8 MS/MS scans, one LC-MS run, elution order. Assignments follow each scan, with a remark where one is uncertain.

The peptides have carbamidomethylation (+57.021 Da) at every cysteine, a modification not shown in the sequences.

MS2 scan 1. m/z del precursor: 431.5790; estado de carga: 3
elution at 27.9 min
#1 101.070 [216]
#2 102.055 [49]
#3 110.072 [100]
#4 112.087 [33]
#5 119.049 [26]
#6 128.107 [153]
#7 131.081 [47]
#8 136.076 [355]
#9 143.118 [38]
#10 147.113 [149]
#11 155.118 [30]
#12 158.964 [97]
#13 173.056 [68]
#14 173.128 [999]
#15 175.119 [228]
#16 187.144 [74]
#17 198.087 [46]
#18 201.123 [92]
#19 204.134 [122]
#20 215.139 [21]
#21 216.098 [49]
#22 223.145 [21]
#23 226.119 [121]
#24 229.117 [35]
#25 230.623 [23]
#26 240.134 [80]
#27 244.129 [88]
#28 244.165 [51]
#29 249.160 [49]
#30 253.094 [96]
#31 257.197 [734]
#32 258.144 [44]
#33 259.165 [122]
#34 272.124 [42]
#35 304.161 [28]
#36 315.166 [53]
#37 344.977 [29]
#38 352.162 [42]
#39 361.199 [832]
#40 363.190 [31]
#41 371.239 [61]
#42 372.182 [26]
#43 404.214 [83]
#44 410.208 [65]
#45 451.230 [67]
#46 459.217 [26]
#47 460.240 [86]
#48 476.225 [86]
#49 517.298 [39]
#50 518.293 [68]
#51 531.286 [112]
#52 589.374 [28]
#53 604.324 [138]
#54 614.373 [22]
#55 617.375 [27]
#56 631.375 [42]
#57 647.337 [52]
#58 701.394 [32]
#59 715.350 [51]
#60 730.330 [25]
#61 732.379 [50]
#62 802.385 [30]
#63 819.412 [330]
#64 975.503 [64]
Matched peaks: no ion series assigned
Candidates: no peptide assigned
A peptide near this m/z would explain some peaks: TVDGVSQKDWR/3 at m/z 430.89, with 175.119 (y1), 201.123 (b2), 361.199 (y2), 476.225 (y3), 604.324 (y4), 732.379 (y5), 819.412 (y6), 975.503 (y8)

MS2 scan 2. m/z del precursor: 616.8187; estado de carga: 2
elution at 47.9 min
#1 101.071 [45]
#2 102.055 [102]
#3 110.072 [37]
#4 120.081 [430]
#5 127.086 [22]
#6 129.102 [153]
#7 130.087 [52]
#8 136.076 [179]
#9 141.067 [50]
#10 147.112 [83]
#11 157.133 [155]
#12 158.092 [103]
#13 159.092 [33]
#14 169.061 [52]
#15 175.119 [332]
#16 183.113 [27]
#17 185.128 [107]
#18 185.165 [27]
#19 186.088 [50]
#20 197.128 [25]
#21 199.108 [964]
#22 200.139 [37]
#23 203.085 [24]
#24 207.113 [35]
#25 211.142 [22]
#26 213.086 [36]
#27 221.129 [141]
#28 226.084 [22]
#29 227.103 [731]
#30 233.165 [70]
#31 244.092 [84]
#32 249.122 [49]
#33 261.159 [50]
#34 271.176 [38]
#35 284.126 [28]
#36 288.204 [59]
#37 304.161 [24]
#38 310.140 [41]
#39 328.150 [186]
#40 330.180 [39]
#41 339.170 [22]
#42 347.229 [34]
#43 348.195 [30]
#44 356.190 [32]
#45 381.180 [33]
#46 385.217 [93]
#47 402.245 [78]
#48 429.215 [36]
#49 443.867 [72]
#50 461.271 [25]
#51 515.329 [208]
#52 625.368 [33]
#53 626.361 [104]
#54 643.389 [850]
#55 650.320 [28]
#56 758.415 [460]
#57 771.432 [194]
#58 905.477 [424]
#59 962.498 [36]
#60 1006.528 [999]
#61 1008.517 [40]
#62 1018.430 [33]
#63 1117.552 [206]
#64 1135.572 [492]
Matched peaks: no ion series assigned
Candidates: not identified

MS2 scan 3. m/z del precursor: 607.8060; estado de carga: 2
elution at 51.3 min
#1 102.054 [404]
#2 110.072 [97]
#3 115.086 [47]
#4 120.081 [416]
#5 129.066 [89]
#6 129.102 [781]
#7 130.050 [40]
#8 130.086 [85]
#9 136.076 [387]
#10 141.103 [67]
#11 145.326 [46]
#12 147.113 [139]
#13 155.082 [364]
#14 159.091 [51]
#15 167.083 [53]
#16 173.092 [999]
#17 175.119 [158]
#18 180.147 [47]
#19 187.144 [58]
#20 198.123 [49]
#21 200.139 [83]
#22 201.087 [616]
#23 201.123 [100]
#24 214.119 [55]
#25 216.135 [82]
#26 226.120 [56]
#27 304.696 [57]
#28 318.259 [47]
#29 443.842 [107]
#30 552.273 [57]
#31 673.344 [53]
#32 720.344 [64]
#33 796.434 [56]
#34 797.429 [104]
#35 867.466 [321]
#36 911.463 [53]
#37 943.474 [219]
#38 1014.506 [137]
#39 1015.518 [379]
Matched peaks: 129.102 (y1-H2O), 120.081 (imm(F)), 102.054 (imm(E)), 867.466 (y6), 147.113 (y1), 1014.506 (y7), 201.123 (b2), 130.086 (y1-NH3)
Candidates:
  TVM[Oxidation]RECFKK (65%)

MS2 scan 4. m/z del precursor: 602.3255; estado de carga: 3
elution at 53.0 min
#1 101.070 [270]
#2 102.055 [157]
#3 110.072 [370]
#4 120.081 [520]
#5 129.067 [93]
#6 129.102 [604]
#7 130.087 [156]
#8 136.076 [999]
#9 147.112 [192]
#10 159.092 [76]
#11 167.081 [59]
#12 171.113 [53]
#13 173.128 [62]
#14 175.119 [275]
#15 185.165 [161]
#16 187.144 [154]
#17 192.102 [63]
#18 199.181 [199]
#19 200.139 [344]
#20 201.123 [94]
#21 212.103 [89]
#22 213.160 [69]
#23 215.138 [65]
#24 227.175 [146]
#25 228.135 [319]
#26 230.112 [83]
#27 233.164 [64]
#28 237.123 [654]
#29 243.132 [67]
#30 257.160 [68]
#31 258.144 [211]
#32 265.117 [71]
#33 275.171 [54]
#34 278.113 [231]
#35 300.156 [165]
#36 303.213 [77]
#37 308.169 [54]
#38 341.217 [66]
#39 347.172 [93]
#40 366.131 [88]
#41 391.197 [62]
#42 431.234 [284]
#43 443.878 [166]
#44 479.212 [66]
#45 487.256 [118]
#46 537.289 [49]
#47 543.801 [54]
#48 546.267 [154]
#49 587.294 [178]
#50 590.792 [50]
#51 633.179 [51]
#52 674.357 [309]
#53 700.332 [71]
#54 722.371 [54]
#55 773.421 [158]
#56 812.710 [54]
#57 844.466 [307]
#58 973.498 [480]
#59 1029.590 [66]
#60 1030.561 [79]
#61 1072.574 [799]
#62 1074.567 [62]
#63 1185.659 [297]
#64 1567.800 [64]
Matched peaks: 129.102 (y1-H2O), 200.139 (y2-H2O), 844.466 (b7), 101.070 (imm(Q)), 147.112 (y1), 102.055 (imm(E)), 130.087 (y1-NH3), 201.123 (y2-NH3), 212.103 (b2-H2O), 230.112 (b2), 1074.567 (b9)
Candidates:
  TQTLRMLTENEAKAAK (75%)

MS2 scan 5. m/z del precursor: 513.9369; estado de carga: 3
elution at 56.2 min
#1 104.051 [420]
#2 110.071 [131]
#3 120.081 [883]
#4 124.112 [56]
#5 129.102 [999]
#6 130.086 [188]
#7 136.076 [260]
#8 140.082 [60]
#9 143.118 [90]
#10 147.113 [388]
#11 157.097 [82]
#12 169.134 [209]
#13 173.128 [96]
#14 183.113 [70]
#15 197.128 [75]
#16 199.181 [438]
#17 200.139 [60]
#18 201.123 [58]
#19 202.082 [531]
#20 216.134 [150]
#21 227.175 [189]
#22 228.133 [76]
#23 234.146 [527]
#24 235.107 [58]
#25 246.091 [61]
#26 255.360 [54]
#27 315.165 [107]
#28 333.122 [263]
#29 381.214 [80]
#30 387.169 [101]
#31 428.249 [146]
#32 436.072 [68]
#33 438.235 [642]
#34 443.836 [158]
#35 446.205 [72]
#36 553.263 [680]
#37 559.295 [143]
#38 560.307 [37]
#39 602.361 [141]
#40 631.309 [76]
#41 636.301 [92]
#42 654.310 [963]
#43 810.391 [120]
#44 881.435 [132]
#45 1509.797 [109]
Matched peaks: no ion series assigned
Candidates: no peptide assigned

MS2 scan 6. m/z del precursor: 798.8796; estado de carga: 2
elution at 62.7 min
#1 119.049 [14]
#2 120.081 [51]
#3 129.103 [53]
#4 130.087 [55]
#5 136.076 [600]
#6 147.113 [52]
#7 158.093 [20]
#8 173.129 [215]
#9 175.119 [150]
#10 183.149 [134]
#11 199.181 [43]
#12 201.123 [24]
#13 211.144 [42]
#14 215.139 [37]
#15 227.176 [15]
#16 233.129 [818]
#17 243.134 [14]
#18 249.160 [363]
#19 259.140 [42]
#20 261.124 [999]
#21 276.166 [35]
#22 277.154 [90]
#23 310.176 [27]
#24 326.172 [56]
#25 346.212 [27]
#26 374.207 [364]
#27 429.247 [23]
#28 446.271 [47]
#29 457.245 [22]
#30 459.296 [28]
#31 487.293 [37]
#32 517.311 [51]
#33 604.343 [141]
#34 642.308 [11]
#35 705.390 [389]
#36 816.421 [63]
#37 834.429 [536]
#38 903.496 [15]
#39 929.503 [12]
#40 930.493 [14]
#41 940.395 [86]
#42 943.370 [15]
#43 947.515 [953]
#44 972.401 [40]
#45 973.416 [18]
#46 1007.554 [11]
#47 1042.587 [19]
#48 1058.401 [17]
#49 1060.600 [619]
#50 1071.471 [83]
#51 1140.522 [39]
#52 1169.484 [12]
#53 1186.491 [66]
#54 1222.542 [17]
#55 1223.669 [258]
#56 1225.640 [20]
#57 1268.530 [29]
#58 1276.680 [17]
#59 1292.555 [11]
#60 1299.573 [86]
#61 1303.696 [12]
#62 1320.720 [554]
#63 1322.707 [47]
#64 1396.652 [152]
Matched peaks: no ion series assigned
Candidates: unknown
A peptide near this m/z would explain some peaks: YIPYIIETSAGLTR/2 at m/z 798.94, with 175.119 (y1), 276.166 (y2), 277.154 (b2), 374.207 (b3), 446.271 (y4), 517.311 (y5), 604.343 (y6), 705.390 (y7), 834.429 (y8), 947.515 (y9), 1060.600 (y10), 1223.669 (y11), 1320.720 (y12)

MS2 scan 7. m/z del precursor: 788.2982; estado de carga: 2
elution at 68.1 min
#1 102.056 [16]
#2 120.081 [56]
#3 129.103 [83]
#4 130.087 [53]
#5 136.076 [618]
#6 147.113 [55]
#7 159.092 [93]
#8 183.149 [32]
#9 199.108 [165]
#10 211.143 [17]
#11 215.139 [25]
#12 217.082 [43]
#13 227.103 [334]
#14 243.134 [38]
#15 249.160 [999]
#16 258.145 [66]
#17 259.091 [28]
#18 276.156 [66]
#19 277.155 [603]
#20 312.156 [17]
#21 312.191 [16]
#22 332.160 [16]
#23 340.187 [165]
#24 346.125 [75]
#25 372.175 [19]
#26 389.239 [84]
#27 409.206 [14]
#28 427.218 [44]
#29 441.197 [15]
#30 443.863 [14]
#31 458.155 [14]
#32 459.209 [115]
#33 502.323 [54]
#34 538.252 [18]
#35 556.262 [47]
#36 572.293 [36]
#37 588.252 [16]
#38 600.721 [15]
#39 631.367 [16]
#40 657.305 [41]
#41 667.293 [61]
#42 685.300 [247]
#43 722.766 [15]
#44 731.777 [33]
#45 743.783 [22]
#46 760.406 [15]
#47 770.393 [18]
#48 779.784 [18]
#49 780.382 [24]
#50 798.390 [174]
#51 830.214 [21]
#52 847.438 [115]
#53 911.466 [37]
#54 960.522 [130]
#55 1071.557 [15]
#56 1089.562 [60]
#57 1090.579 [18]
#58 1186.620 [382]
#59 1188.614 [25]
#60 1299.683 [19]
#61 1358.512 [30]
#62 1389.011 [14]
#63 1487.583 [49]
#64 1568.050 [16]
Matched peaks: no ion series assigned
Candidates: none found
A peptide near this m/z would explain some peaks: YLLPELSEEIIEK/2 at m/z 788.43, with 147.113 (y1), 276.156 (y2), 277.155 (b2), 389.239 (y3), 502.323 (y4), 631.367 (y5), 760.406 (y6), 847.438 (y7), 960.522 (y8), 1089.562 (y9), 1186.620 (y10)

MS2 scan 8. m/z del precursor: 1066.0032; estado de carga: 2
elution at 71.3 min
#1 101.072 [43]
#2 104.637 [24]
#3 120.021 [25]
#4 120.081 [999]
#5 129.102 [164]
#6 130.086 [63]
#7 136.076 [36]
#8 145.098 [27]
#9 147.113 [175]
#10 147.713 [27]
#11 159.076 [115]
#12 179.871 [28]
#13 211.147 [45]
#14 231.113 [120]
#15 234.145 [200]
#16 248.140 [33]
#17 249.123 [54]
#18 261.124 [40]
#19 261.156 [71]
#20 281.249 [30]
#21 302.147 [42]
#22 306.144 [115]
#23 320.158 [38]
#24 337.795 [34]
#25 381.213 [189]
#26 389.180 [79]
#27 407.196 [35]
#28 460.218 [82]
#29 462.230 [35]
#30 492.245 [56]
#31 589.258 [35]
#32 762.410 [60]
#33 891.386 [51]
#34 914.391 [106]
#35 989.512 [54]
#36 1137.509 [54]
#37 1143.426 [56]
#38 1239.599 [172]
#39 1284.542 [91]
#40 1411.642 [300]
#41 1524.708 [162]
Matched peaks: no ion series assigned
Candidates: none found

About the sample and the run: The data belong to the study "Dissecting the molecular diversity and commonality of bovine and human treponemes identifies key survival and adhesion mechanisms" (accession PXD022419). Conditions of this sample: material: cell pellet. Proteins were subjected to digestion with trypsin. The measurements were made on Q Exactive.